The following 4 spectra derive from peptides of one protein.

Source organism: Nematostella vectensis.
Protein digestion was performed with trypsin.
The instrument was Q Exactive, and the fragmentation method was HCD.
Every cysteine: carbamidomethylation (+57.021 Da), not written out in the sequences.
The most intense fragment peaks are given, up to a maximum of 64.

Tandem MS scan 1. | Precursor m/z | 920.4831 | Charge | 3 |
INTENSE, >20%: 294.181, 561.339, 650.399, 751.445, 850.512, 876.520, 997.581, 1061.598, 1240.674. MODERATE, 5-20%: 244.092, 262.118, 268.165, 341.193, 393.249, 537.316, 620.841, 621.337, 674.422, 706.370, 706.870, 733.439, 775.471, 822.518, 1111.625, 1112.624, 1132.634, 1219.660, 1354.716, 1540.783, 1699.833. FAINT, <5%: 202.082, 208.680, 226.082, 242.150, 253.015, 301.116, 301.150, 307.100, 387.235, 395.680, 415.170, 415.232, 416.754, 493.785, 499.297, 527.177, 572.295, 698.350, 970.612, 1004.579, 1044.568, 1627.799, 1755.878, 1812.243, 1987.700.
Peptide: [+42.0106]-AARPVITVFNENGESAGQTTLPAVFK
Posterior probability: 0.99
Marked peaks: 294.181: y2 +FK; 393.249: y3 +V; 561.339: y5 +PA; 674.422: y6 +L; 775.471: y7 +T; 876.520: y8 +T; 1004.579: y9 +Q; 1061.598: y10 +G; 1132.634: y11 +A; 1219.660: y12 +S; 341.193: b3 +[+42.0106]-AAR; 537.316: b5 +PV; 650.399: b6 +I; 751.445: b7 +T; 850.512: b8 +V; 997.581: b9 +F; 499.297: b9++; 1111.625: b10 +N; 1240.674: b11 +E; 620.841: b11++; 1354.716: b12 +N; 706.370: b13++ +G; 1540.783: b14 +E; 1627.799: b15 +S; 1755.878: b17 +AG; 493.785: y9-H2O++; 1044.568: y10-NH3; 733.439: b7-H2O; 416.754: b8-H2O++; 822.518: a8; 226.082: int(NE-H2O); 244.092: int(NE); 262.118: int(FN); 268.165: int(PAV); 301.116: int(ENG); 415.232: int(PAVF); 706.870: b13++ isotope; 1112.624: b10 isotope

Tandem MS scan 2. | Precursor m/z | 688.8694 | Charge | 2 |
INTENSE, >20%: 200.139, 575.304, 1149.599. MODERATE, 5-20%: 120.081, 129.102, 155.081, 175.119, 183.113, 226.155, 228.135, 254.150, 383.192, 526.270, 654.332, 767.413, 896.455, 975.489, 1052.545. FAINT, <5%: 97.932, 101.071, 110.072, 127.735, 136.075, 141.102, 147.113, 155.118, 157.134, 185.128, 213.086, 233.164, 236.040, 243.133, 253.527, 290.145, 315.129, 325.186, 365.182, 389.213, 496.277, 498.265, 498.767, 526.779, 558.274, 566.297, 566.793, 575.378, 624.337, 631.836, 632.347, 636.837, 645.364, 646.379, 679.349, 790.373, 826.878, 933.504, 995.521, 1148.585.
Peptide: NLPGVELQHVDR
Posterior probability: 0.99
Marked peaks: 175.119: y1 +R; 290.145: y2 +D; 389.213: y3 +V; 526.270: y4 +H; 654.332: y5 +Q; 767.413: y6 +L; 896.455: y7 +E; 995.521: y8 +V; 498.265: y8++; 1052.545: y9 +G; 526.779: y9++; 1149.599: y10 +P; 575.304: y10++; 228.135: b2 +NL; 325.186: b3 +P; 566.297: y10-H2O++; 566.793: y10-NH3++; 365.182: b4-NH3; 200.139: a2; 155.081: int(PG); 243.133: int(EL); 254.150: int(PGV); 383.192: int(PGVE); 496.277: int(PGVEL); 624.337: int(PGVELQ); 101.071: immonium Q; 110.072: immonium H

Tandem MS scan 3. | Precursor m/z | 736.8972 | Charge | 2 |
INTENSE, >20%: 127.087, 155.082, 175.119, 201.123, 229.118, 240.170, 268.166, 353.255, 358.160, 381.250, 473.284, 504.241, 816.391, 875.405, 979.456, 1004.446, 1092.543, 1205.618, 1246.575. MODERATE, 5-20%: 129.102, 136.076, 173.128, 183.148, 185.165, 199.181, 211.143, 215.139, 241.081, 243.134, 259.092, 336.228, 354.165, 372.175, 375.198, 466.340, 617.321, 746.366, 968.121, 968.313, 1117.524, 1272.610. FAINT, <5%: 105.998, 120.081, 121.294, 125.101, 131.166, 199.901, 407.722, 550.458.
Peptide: GPLIIYNNDQGLR
Posterior probability: 0.99
Marked peaks: 175.119: y1 +R; 473.284: y4 +QGL; 816.391: y7 +NND; 979.456: y8 +Y; 1092.543: y9 +I; 1205.618: y10 +I; 155.082: b2 +GP; 268.166: b3 +L; 381.250: b4 +I; 127.087: a2; 240.170: a3; 353.255: a4; 183.148: int(PL-CO); 211.143: int(PL); 136.076: immonium Y
Likely interfering peptide: VEELEEELEAER/2 at m/z 737.85, with 229.118: b2; 358.160: b3; 375.198: y3; 504.241: y4; 746.366: y6; 875.405: y7; 1246.575: y10

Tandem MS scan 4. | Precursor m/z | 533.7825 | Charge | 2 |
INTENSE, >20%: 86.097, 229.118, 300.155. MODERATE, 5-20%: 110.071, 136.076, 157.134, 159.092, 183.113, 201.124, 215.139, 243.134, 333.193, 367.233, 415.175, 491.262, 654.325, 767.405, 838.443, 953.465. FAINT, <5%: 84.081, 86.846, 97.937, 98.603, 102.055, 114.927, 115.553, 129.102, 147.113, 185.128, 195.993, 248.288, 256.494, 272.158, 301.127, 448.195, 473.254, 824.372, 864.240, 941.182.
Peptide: LDAIYGTWK
Posterior probability: 0.99
Marked peaks: 147.113: y1 +K; 333.193: y2 +W; 491.262: y4 +GT; 654.325: y5 +Y; 767.405: y6 +I; 838.443: y7 +A; 953.465: y8 +D; 229.118: b2 +LD; 300.155: b3 +A; 129.102: y1-H2O; 473.254: y4-H2O; 201.124: a2; 272.158: a3; 157.134: int(AI-CO); 185.128: int(AI); 84.081: immonium K-NH3; 86.097: immonium L/I; 136.076: immonium Y; 159.092: immonium W

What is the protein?
Large ribosomal subunit protein uL4 C-terminal domain-containing protein (NEMVEDRAFT_v1g237610, A7SZ61).

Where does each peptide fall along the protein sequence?
AARPVITVFNENGESAGQTTLPAVFK (2-27), GPLIIYNNDQGLR (204-216), NLPGVELQHVDR (221-232), LDAIYGTWK (258-266).

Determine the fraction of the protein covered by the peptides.
The covered part amounts to 60 of 358 residues (17%).